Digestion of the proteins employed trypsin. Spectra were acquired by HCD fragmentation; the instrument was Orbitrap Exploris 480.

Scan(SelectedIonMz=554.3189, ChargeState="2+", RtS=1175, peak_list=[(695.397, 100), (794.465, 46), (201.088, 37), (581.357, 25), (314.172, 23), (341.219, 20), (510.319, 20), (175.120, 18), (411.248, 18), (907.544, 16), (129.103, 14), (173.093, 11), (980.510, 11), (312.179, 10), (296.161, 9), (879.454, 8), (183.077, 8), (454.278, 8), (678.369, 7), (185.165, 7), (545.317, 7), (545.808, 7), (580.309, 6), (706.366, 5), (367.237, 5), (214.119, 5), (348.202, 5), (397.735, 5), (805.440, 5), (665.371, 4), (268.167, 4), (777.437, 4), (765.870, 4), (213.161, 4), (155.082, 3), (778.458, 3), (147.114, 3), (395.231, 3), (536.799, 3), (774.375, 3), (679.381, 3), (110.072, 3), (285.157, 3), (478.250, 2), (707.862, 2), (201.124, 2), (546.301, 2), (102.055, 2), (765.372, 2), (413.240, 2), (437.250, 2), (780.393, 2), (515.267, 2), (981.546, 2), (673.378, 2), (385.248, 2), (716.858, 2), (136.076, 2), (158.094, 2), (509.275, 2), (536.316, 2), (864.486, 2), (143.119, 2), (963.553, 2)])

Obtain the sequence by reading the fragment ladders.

The 2+ precursor at m/z 554.3189 corresponds to a neutral mass of 1106.623 Da.

y-ion series, C-terminus onward, starting at 19.018 (water plus a proton):
y1 175.120: +156.102 = R
y2 312.179: +137.059 = H
y3 411.248: +99.069 = V
y4 510.319: +99.071 = V
y5 581.357: +71.038 = A
y6 695.397: +114.040 = N
y7 794.465: +99.068 = V
y8 907.544: +113.079 = L/I
Delta mass, final y ion to intact peptide (MH+): 200.09 = a mass that would fit A + E

With a proton (1.007) as the starting point, the b ladder from the N-terminus reads:
b2 201.088: +200.081 = a mass that would fit A + E, or C + P
b3 314.172: +113.084 = L/I
b4 413.240: +99.068 = V

Result: [gap 200.081]LVNAVVHR, incomplete where a mass is shown. Any L could be I.

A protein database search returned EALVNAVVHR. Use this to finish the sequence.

- EA: calculated 200.080, observed 200.081
Whole peptide: calculated 1106.620 Da, measured 1106.623.

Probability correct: 99%
Peak assignments: a1 102.06, imm H 110.07, y1-NH3 158.09, a2 173.09, y1 175.12, b2-H2O 183.08, internal LV-CO 185.17, b2 201.09, internal LV 213.16, internal VN 214.12, internal VNA 285.16, b3-H2O 296.16, y2 312.18, b3 314.17, y6 2+ 348.20, a4 385.25, b4-H2O 395.23, y7 2+ 397.74, y3 411.25, b4 413.24, y8 2+ 454.28, b5-H2O 509.28, y4 510.32, p-H2O 2+ 545.32, p-NH3 2+ 545.81, b6-H2O 580.31, y5 581.36, y6-NH3 678.37, b7-H2O 679.38, y6 695.40, y7-NH3 777.44, y7 794.47, y8 907.54